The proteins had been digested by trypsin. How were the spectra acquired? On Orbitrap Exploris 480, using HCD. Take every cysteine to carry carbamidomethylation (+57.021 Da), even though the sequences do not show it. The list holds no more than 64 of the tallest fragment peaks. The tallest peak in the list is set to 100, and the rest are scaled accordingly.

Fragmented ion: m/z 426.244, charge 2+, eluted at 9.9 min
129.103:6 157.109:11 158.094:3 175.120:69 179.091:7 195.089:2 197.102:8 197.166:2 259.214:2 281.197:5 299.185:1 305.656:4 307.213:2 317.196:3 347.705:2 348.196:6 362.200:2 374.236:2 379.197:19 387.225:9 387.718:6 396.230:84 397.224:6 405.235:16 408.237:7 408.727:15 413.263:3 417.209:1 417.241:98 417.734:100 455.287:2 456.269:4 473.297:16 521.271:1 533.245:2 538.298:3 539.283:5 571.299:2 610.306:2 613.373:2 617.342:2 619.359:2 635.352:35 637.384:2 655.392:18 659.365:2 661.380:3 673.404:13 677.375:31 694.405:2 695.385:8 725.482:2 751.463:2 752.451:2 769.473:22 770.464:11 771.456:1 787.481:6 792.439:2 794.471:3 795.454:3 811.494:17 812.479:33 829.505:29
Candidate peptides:
- KIDAARR plus a sodium ion in place of a proton (+21.982 Da), site not determined, probability 0.90
Neutral mass: 850.473 Da
Peaks accounted for: 417.734 is parent-NH3 2+ | 417.241 is parent-H2O 2+ | 175.120 is y1 | 677.375 is b6 | 379.197 is b3 | 473.297 is y4 | 157.109 is y1-H2O | 456.269 is y4-NH3 | 305.656 is y5 2+ | 158.094 is y1-NH3 | 362.200 is y6 2+ | 659.365 is b6-H2O | 610.306 is y5 | 455.287 is y4-H2O | 299.185 is int(AAR) | 521.271 is b5